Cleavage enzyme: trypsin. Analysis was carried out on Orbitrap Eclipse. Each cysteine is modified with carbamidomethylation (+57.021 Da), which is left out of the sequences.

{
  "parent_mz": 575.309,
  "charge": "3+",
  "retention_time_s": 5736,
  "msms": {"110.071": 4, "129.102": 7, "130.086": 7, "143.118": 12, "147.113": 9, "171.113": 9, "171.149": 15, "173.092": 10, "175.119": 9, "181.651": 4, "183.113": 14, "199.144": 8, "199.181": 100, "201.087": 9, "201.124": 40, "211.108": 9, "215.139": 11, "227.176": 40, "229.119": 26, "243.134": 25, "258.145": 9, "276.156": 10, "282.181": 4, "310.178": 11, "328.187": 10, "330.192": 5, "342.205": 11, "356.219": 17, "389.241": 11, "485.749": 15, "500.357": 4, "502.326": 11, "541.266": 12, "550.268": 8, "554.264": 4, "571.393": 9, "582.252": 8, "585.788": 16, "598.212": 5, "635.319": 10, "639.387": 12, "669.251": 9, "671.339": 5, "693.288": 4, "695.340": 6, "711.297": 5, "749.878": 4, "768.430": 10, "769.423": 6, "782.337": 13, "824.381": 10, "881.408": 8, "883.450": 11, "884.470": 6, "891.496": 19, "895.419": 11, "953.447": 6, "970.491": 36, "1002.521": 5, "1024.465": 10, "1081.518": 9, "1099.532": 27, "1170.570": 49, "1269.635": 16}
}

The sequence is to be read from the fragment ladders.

The precursor appears at m/z 575.309 with charge 3+; its neutral mass is 1722.905 Da.

Stepping through the y ions from the C-terminus, beginning from water plus a proton (19.018):
y1 147.113: +128.095 = K
y2 276.156: +129.043 = E
y3 389.241: +113.085 = L/I
y4 502.326: +113.085 = L/I
y5 639.387: +137.061 = H
y6 768.430: +129.043 = E
y7 883.450: +115.020 = D
y8 970.491: +87.041 = S
y9 1099.532: +129.041 = E
y10 1170.570: +71.038 = A
y11 1269.635: +99.065 = V
Step from the last y ion to MH+: 454.28 = a gap, not read here

b ions read from the N-terminal end; the starting point is a proton (1.007):
b2 227.176: +226.169 = possibly L/I + L/I
b3 356.219: +129.043 = E

The complement of y 1269.635 lies 99.07 from b 356.219: V

What the steps support is [226.169 Da]EVVAESDEHLLEK; they leave the rest open. I and L are not distinguished.

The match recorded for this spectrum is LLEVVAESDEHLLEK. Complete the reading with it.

226.169 = LL (calculated 226.168)
Whole peptide: calculated 1722.904 Da, measured 1722.905.

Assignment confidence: high
Assignments: Imm-H (110.07) | y(1)-H2O+ (129.10) | y(1)-NH3+ (130.09) | internal VA-CO (143.12) | y(1)+ (147.11) | internal VA (171.11) | internal VV-CO (171.15) | internal AE-CO (173.09) | internal VV (199.14) | a(2)+ (199.18) | internal AE (201.09) | internal EV-CO (201.12) | internal EV-H2O (211.11) | internal LE-CO (215.14) | b(2)+ (227.18) | internal EV (229.12) | internal LE (243.13) | y(2)-H2O+ (258.15) | y(2)+ (276.16) | internal EVV-H2O (310.18) | internal EVV (328.19) | internal LEV (342.21) | b(3)+ (356.22) | y(3)+ (389.24) | y(8)++ (485.75) | y(4)+ (502.33) | y(9)-H2O++ (541.27) | y(9)++ (550.27) | y(10)++ (585.79) | y(11)++ (635.32) | y(5)+ (639.39) | y(6)+ (768.43) | y(7)+ (883.45) | y(8)+ (970.49) | y(9)-H2O+ (1081.52) | y(9)+ (1099.53) | y(10)+ (1170.57) | y(11)+ (1269.64)